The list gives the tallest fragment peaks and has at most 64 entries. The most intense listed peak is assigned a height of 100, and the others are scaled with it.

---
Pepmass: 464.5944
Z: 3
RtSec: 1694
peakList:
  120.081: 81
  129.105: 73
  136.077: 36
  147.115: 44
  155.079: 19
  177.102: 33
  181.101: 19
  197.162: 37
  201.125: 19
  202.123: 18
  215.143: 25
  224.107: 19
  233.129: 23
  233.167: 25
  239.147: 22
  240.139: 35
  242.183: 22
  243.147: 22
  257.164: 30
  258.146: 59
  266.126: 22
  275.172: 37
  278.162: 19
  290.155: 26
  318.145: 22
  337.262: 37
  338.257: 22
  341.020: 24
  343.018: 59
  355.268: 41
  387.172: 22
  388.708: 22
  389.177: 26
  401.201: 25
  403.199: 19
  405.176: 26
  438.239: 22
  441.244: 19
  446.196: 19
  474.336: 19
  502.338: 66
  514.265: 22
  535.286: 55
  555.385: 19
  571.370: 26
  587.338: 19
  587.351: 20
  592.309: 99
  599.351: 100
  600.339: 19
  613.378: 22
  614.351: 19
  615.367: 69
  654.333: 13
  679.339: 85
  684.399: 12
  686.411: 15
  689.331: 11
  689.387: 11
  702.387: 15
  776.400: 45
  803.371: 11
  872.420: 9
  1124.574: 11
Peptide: KLLFNPSGPYQK
Conf.: 99%
Modified residues: none
Error: +0.3 ppm
Intensity explained: 46%
Bonds covered: 10 of 11
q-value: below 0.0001
Protein match: Chemokine like factor (CKLF, A0A5F9CLW8)
Protein positions: 127-138
Protein's organism: Oryctolagus cuniculus
Annotation: 599.351 is b5-NH3, 592.309 is y5, 679.339 is y6, 120.081 is Imm-F, 502.338 is b4, 258.146 is y2-NH3, 535.286 is y4, 776.400 is y7, 147.115 is y1, 355.268 is b3, 337.262 is b3-H2O, 275.172 is y2, 136.077 is Imm-Y, 405.176 is int. SGPY, 242.183 is b2, 388.708 is y7(2+), 438.239 is y3, 318.145 is int. GPY, 872.420 is y8-H2O

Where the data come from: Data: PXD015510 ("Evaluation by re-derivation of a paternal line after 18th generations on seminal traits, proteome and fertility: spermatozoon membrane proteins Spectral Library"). Sampled organism(s): Oryctolagus cuniculus cuniculus. Sample details: strain: paternal line R; material: spermatozoa. Peptides were produced with trypsin as the protease. Acquisition was done on TripleTOF 5600.